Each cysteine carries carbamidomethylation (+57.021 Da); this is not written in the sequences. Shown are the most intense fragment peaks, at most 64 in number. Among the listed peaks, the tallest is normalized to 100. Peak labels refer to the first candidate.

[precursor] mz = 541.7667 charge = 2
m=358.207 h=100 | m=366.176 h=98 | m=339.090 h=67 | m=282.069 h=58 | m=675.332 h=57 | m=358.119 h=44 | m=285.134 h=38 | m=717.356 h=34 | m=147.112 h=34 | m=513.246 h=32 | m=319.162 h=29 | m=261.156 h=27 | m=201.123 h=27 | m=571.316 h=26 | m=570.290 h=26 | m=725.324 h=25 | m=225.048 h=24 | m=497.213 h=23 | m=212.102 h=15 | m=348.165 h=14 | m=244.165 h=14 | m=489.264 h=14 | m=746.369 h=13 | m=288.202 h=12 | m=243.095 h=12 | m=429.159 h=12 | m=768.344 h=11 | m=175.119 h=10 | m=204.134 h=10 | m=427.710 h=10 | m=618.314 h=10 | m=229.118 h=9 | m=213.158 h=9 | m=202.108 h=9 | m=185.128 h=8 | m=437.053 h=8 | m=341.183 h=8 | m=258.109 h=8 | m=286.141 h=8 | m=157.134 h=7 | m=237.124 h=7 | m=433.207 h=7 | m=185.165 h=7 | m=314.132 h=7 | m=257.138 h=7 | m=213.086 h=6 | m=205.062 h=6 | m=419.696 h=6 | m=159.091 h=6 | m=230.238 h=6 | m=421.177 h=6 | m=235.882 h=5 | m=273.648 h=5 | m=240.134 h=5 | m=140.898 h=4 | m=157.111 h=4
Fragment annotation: y3 358.207, b3 366.176, internal-HF 285.134, y6 717.356, y1 147.112, b4 513.246, y2 261.156, a2 201.123, y5 570.290, b6 725.324, internal-HFPD 497.213, internal-PN 212.102, b3-H2O 348.165, y7^2 427.710, b2 229.118, y3-NH3 341.183, y4^2 237.124, internal-HF-CO 257.138, internal-PD 213.086
Top candidate: DIHFPDPNK
Match confidence: 99%
Monoisotopic mass: 1081.5193 Da; Cleavages seen: 7 of 8; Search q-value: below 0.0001; Source protein: ATP-dependent DNA helicase RecG (B9G79_07595, A0A1Z3NDA2); Protein positions: 201-209; Measured neutral mass: 1081.519 Da; Order taken from the database: D1-I2

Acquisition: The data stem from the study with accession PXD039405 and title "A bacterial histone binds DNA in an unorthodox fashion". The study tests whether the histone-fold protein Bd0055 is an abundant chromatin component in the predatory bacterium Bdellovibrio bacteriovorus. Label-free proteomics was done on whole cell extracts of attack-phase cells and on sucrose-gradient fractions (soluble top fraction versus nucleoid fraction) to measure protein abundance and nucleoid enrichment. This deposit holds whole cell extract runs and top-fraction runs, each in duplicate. The sample: organism: Bdellovibrio bacteriovorus; material: cells; extract: whole cell extract; method: Q Exactive, HCD, 120 min gradient. The peptides come from proteins digested with trypsin. Method used for fragmentation: HCD.